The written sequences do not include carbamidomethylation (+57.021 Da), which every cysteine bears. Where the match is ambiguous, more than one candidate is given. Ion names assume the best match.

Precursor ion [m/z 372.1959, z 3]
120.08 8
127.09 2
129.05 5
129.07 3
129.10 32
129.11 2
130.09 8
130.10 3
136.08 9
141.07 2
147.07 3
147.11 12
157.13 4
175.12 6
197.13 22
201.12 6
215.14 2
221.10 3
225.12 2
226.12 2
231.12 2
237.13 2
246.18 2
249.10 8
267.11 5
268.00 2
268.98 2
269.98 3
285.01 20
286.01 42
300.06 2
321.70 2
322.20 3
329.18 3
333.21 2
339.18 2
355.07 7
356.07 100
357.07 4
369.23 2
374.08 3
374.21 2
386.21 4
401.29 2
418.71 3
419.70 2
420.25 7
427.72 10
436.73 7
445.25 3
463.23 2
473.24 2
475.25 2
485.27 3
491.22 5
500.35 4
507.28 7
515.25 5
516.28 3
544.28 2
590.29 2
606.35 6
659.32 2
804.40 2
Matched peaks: y1 +K 147.11; y2 +V 246.18; y3 +S 333.21; y4 +S 420.25; y5 +S 507.28; y6 +V 606.35; y8 2+ +EH 436.73; y1-H2O 129.10; y1-NH3 130.09; y8-H2O 2+ 427.72; b2-H2O 225.12; b4-H2O 491.22; b5-H2O 590.29; a2 215.14
Candidate: ELEHVSSSVK
Assignment confidence: 99%
Also possible: none
Modifications: none; Calculated mass: 1113.5666 Da; Mass error: -0.7 ppm; Explained intensity: 24%; Bond coverage: 7 of 9; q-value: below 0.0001

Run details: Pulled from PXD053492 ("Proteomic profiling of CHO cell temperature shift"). The origin of the sample is Cricetulus griseus. Conditions of this sample: strain: CHO-K1 (monoclonal antibody producing); material: cells; medium: SFM-II; treatment: 37 °C (no shift). Proteolysis: trypsin. The fragmentation method was HCD, and the measurements were made on Orbitrap Eclipse.